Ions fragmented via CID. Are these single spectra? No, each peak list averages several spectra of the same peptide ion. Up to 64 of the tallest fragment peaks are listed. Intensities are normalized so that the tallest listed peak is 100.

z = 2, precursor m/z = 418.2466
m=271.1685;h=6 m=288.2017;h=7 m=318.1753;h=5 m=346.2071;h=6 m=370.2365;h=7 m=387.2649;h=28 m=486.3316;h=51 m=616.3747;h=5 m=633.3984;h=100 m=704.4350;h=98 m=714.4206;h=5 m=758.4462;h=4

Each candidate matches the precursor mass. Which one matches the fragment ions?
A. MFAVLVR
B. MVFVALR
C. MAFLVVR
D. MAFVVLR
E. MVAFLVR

MAFVVLR, listed as D. b and y ions matched in the spectrum: 3 for A, 2 for B, 3 for C, 5 for D and 2 for E.

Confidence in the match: 0.99
Explained peaks:
y2: 288.2017
int(AFV): 318.1753
int(FVV): 346.2071
y3-17: 370.2365
y3: 387.2649
y4: 486.3316
y5-17: 616.3747
y5: 633.3984
y6: 704.4350